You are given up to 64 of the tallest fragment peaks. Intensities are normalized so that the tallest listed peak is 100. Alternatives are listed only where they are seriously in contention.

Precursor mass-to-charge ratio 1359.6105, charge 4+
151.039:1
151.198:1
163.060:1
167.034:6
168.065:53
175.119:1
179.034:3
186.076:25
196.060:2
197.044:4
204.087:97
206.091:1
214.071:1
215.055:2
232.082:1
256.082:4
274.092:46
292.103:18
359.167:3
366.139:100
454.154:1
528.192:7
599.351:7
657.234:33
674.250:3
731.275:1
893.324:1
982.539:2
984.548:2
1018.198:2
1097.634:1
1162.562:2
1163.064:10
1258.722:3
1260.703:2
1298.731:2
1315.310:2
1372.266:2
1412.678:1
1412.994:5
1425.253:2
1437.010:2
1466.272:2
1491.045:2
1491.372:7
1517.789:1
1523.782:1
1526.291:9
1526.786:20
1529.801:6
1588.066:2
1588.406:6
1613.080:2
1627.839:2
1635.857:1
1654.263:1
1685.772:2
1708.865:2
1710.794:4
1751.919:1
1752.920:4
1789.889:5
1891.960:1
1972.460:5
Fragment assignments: oxonium HexNAc-2H2O (168.065) | y1 (175.119) | oxonium HexNAc-H2O (186.076) | oxonium HexNAc (204.087) | oxonium NeuAc-H2O (274.092) | oxonium NeuAc (292.103) | b3 (359.167) | oxonium HexHexNAc (366.139) | oxonium Hex2HexNAc (528.192) | oxonium HexHexNAcNeuAc (657.234) | b9 (984.548) | b10 (1097.634) | b11 (1260.703) | Y1++ (1526.291) | Y1++ isotope (1526.786) | b14 (1529.801) | Y2++ (1627.839) | Y3++ (1708.865) | Y4++ (1789.889)
Best candidate: RSDSVILNVLYGPDAPTISPLNTSYR, glycosylated (about 2587 Da of glycan, composition uncertain)
Est. probability: 90%

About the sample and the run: Digestion: trypsin. Ions fragmented via HCD.